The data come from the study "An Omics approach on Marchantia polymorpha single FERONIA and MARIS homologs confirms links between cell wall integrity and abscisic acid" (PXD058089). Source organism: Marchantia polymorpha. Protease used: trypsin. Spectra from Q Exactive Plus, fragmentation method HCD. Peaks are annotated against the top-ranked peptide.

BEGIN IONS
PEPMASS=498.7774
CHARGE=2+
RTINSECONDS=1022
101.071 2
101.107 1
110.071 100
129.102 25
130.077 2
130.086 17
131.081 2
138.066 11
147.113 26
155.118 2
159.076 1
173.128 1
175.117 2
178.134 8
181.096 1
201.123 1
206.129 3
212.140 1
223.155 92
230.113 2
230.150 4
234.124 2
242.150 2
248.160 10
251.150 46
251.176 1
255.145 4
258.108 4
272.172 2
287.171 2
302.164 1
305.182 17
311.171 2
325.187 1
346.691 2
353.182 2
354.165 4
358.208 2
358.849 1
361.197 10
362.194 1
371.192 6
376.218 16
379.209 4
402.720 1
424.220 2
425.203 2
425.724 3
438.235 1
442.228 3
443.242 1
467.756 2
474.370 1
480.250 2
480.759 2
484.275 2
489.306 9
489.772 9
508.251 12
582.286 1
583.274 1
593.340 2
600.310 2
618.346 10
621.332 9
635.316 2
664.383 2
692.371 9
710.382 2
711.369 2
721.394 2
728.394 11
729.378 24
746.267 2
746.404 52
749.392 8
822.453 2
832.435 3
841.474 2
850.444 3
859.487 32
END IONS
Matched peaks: 101.071 = imm Q; 101.107 = imm K; 110.071 = imm H; 129.102 = y1-18; 130.086 = y1-17; 131.081 = int. GT-28; 147.113 = y1; 159.076 = int. GT; 223.155 = a2; 230.113 = int. AGT; 230.150 = y2-18; 242.150 = int. IQ; 248.160 = y2; 251.150 = b2; 258.108 = int. QE; 287.171 = y3-18; 302.164 = b5-18^2; 305.182 = y3; 311.171 = b5^2; 346.691 = b6^2; 353.182 = int. IQE-18; 358.208 = y4-18; 361.197 = b3-18; 371.192 = int. IQE; 376.218 = y4; 379.209 = b3; 425.724 = b8^2; 442.228 = int. QELA; 484.275 = int. IQEL; 489.306 = y5; 489.772 = prec-18^2; 508.251 = b4; 593.340 = a5; 618.346 = y6; 621.332 = b5; 692.371 = b6; 721.394 = a7; 728.394 = y7-18; 729.378 = y7-17; 746.404 = y7; 749.392 = b7; 832.435 = b8-18; 841.474 = y8-18; 850.444 = b8; 859.487 = y8
Interpretation: HIQELAGTK (prob. 0.99)
Chemical formula: C43H73N13O14 | Calculated monoisotopic mass: 995.5400 Da | Mass error: +0.3 ppm | Explained intensity: 89% | Source protein: phosphopyruvate hydratase (AXG93_2839s1230, A0A176VEL9) | Species: Marchantia polymorpha | Order taken from the database: none